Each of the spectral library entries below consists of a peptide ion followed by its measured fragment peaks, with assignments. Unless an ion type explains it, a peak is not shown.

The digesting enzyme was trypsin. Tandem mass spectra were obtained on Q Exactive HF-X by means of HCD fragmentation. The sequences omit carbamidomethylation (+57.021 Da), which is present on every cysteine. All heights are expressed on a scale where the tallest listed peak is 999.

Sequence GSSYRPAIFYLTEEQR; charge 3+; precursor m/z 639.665
120.083 628 immonium F
136.078 925 immonium Y
158.095 55 y1-NH3
175.121 281 y1
303.182 207 y2
416.727 54 b8++
432.226 192 y3
490.260 125 b9++
551.263 76 b5
561.270 338 y4
571.791 78 b10++
662.319 999 y5
719.356 158 b7
757.400 93 y6-H2O
775.404 495 y6
804.441 171 a8
832.441 407 b8
886.969 54 y14++
938.469 277 y7
951.515 103 a9
979.512 519 b9
1085.538 79 y8
1114.583 102 a10
1142.577 270 b10
Assignment confidence: secure

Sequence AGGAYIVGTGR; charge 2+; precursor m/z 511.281
101.073 28 a2
129.068 30 b2
136.078 999 immonium Y
175.121 78 y1
186.090 97 b3
229.133 47 a4
232.143 24 y2
257.127 65 b4
390.215 121 y4
392.198 51 a5
420.194 49 b5
489.285 183 y5
602.370 134 y6
765.436 118 y7
Assignment confidence: secure

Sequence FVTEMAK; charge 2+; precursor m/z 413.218
102.057 43 immonium E
120.083 999 immonium F
129.104 281 y1-H2O
130.088 146 y1-NH3
147.115 247 y1
200.142 170 y2-H2O
201.126 70 y2-NH3
218.154 136 y2
219.152 610 a2
247.148 76 b2
349.195 165 y3
362.143 96 int TEM
433.181 44 int TEMA
478.236 41 y4
579.288 492 y5
678.360 122 y6
Assignment confidence: secure